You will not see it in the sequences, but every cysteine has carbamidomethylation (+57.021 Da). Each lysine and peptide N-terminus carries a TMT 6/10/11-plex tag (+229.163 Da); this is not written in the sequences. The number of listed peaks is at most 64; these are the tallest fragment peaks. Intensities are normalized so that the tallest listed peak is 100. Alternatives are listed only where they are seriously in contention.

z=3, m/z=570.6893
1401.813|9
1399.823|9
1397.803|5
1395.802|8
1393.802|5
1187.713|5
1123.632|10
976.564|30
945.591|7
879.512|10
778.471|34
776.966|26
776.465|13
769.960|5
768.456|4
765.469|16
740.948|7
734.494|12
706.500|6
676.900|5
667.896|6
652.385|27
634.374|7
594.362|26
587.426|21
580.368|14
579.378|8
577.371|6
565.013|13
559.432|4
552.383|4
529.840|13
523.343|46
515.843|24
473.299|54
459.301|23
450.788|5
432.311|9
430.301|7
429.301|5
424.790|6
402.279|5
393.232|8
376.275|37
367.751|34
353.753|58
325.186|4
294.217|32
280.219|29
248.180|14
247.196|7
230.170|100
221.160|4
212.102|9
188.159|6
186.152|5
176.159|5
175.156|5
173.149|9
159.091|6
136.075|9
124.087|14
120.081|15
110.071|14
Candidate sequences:
- KFPNLEFK 0.99
Modifications: only the fixed ones
Chemical formula: C74[13C]12H135N14[15N]3O18
Calculated mass: 1709.0485 Da
Precursor error: -1.4 ppm
Explained intensity: 55%
Backbone bonds with an ion: 7 of 7
Measured neutral mass: 1709.046 Da
Ions assigned: 376.28 = y1+, 523.34 = y2+, 652.39 = y3+, 765.47 = y4+, 879.51 = y5+, 976.56 = y6+, 1123.63 = y7+, 587.43 = b1+, 294.22 = b1++, 734.49 = b2+, 367.75 = b2++, 945.59 = b4+, 473.30 = b4++, 529.84 = b5++, 1187.71 = b6+, 594.36 = b6++, 667.90 = b7++, 634.37 = y3-H2O+, 559.43 = a1+, 706.50 = a2+, 565.01 = p-NH3+++, 212.10 = internal-PN, 325.19 = internal-PNL, 120.08 = immonium F, 230.17 = intact tag

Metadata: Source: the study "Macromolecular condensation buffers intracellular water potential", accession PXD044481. Source species: Mus musculus. Experimental condition: material: primary lung fibroblasts; tmt channels: control, hypoosmotic, hyperosmotic, low temperature, high temperature (duplicates) mixed in one run. The proteins were cleaved with trypsin. The instrument in this experiment was Q Exactive; ions were fragmented by HCD.